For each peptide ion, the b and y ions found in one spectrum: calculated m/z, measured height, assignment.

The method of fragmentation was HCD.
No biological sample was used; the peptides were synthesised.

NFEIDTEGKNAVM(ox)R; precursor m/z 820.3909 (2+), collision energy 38
175.119 18 [y1]
262.119 100 [b2]
322.154 4 [y2]
391.161 96 [b3]
396.213 2 [y7++]
421.223 4 [y3]
460.735 1 [y8++]
492.260 5 [y4]
504.245 3 [b4]
511.258 5 [y9++]
568.772 4 [y10++]
606.303 14 [y5]
619.272 1 [b5]
625.314 4 [y11++]
689.835 2 [y12++]
734.398 3 [y6]
763.369 2 [y13++]
791.419 17 [y7]
920.462 8 [y8]
1021.510 12 [y9]
1136.536 15 [y10]
1249.620 6 [y11]
1378.663 3 [y12]

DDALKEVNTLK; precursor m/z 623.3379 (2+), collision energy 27
147.113 40 [y1]
231.061 25 [b2]
260.197 16 [y2]
302.098 100 [b3]
361.245 8 [y3]
415.182 22 [b4]
416.250 15 [y7++]
443.219 2 [b8++]
472.792 24 [y8++]
475.287 11 [y4]
493.743 10 [b9++]
508.311 81 [y9++]
543.277 3 [b5]
565.824 52 [y10++]
574.356 19 [y5]
672.320 11 [b6]
703.398 55 [y6]
771.388 8 [b7]
831.493 57 [y7]
885.431 7 [b8]
944.578 13 [y8]
986.479 12 [b9]
1015.615 3 [y9]
1099.563 7 [b10]

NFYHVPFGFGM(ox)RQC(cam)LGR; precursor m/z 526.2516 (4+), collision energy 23
175.119 1 [y1]
232.140 1 [y2]
262.119 9 [b2]
281.624 1 [b4++]
331.158 5 [b5++]
331.829 3 [y8+++]
345.224 1 [y3]
379.685 2 [b6++]
380.852 17 [y9+++]
395.211 1 [y6++]
399.859 13 [y10+++]
481.232 46 [y12+++]
497.239 54 [y8++]
505.255 3 [y4]
559.942 7 [y14+++]
562.241 11 [b4]
570.774 22 [y9++]
599.284 100 [y10++]
614.296 54 [y15+++]
633.314 4 [y5]
661.309 20 [b5]
663.319 21 [y16+++]
672.819 24 [y11++]
721.345 47 [y12++]
758.362 2 [b6]
770.879 12 [y13++]
962.452 3 [b8]

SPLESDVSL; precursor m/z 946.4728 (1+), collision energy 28
185.092 10 [b2]
219.134 4 [y2]
298.176 26 [b3]
427.219 61 [b4]
514.251 21 [b5]
520.261 2 [y5]
629.278 100 [b6]
649.304 4 [y6]
728.346 69 [b7]
815.378 22 [b8]
859.441 4 [y8]

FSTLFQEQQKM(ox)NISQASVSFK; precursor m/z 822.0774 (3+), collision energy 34
147.113 35 [y1]
235.108 24 [b2]
284.160 19 [y5++]
294.181 25 [y2]
336.155 16 [b3]
381.213 73 [y3]
449.239 7 [b4]
480.282 23 [y4]
567.314 34 [y5]
596.308 3 [b5]
614.306 3 [y11++]
638.351 28 [y6]
678.353 8 [y12++]
692.832 3 [b11++]
724.366 4 [b6]
766.409 24 [y7]
806.412 4 [y14++]
853.441 100 [y8]
966.525 13 [y9]
981.468 3 [b8]
1008.496 12 [y17++]
1080.568 18 [y10]
1109.526 4 [b9]
1227.604 11 [y11]
1355.699 7 [y12]

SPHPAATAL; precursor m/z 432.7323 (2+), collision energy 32
132.102 100 [y1]
185.092 6 [b2]
203.139 42 [y2]
322.151 42 [b3]
490.241 8 [b5]
561.278 20 [b6]
662.326 30 [b7]
733.363 14 [b8]

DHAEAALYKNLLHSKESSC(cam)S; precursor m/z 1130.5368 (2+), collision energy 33
253.093 100 [b2]
266.081 7 [y2]
324.130 62 [b3]
453.173 50 [b4]
524.210 50 [b5]
595.247 87 [b6]
697.282 20 [y6]
708.331 43 [b7]
784.314 38 [y7]
846.447 16 [b15++]
871.394 19 [b8]
910.968 10 [b16++]
921.373 47 [y8]
954.484 9 [b17++]
998.000 7 [b18++]
1004.494 12 [y18++]
1034.457 9 [y9]
1073.023 28 [y19++]
1078.016 10 [b19++]
1147.541 5 [y10]
1226.616 10 [b11]
1261.584 10 [y11]
1339.700 5 [b12]
1389.679 9 [y12]
1552.742 5 [y13]

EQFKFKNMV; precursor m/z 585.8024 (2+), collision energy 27
118.086 15 [y1]
249.127 53 [y2]
258.108 75 [b2]
363.170 16 [y3]
404.721 6 [b6++]
405.177 15 [b3]
457.252 23 [y7++]
461.743 19 [b7++]
491.265 28 [y4]
521.281 31 [y8++]
527.263 63 [b8++]
638.333 53 [y5]
680.340 14 [b5]
766.428 51 [y6]
808.435 18 [b6]
913.496 100 [y7]
922.478 21 [b7]
1053.519 5 [b8]

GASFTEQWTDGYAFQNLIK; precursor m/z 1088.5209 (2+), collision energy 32
129.066 6 [b2]
147.113 26 [y1]
216.098 38 [b3]
260.197 29 [y2]
363.166 8 [b4]
373.281 12 [y3]
464.214 24 [b5]
487.324 69 [y4]
593.257 23 [b6]
615.382 47 [y5]
762.451 57 [y6]
833.488 66 [y7]
907.394 10 [b8]
996.551 10 [y8]
1053.573 75 [y9]
1168.600 52 [y10]
1269.647 100 [y11]
1455.727 67 [y12]
1583.785 17 [y13]
1712.828 9 [y14]

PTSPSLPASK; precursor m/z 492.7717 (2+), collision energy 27
147.113 5 [y1]
199.108 46 [b2]
234.145 7 [y2]
286.140 16 [b3]
305.182 1 [y3]
350.205 14 [y7++]
393.721 9 [y8++]
402.235 47 [y4]
444.245 1 [y9++]
470.225 1 [b5]
515.319 5 [y5]
583.309 4 [b6]
602.351 7 [y6]
699.404 74 [y7]
751.398 2 [b8]
786.436 100 [y8]
838.430 1 [b9]
887.483 49 [y9]

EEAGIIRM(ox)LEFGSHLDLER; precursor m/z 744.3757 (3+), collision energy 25
175.119 39 [y1]
259.092 50 [b2]
304.162 4 [y2]
330.130 9 [b3]
387.151 9 [b4]
391.711 51 [y6++]
417.246 45 [y3]
435.227 21 [y7++]
458.731 5 [b8++]
463.738 28 [y8++]
500.235 11 [b5]
515.273 9 [b9++]
532.273 42 [y4]
537.272 100 [y9++]
579.795 22 [b10++]
601.794 7 [y10++]
613.319 8 [b6]
645.357 49 [y5]
653.329 10 [b11++]
658.336 77 [y11++]
681.840 5 [b12++]
725.356 11 [b13++]
731.853 6 [y12++]
769.420 4 [b7]
782.416 27 [y6]
793.885 26 [b14++]
809.904 14 [y13++]
850.427 11 [b15++]
866.446 29 [y14++]
869.448 12 [y7]
907.941 16 [b16++]
916.456 3 [b8]
922.988 7 [y15++]
926.469 26 [y8]
951.499 29 [y16++]
987.017 47 [y17++]
1029.004 10 [b18++]
1073.537 23 [y9]
1158.582 20 [b10]
1202.580 5 [y10]
1305.651 6 [b11]
1362.672 3 [b12]
1449.704 5 [b13]

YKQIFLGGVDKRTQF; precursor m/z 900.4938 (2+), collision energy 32
292.166 36 [b2]
420.224 53 [b3]
504.267 2 [y9++]
533.308 18 [b4]
551.294 8 [y4]
560.809 4 [y10++]
634.343 4 [y11++]
679.389 80 [y5]
680.377 25 [b5]
690.885 5 [y12++]
703.401 3 [b12++]
754.915 22 [y13++]
793.461 14 [b6]
794.416 14 [y6]
817.954 5 [b14++]
818.962 11 [y14++]
850.482 4 [b7]
893.484 5 [y7]
950.505 21 [y8]
1007.527 100 [y9]
1120.611 57 [y10]
1121.599 22 [b10]
1267.679 85 [y11]
1380.763 35 [y12]
1508.822 15 [y13]

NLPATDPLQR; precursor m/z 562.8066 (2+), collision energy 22
175.119 1 [y1]
228.134 12 [b2]
303.178 1 [y2]
325.187 1 [b3]
365.198 1 [y6++]
396.224 1 [b4]
416.262 1 [y3]
449.243 100 [y8++]
497.272 1 [b5]
505.785 2 [y9++]
513.314 4 [y4]
612.299 1 [b6]
628.341 1 [y5]
729.389 3 [y6]
800.426 2 [y7]
897.479 26 [y8]
950.494 1 [b9]

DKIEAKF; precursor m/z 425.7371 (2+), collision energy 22
166.086 57 [y1]
244.129 45 [b2]
294.181 13 [y2]
343.198 13 [b6++]
357.213 19 [b3]
365.218 30 [y3]
368.224 69 [y6++]
486.256 21 [b4]
494.261 45 [y4]
557.293 28 [b5]
607.345 100 [y5]
685.388 36 [b6]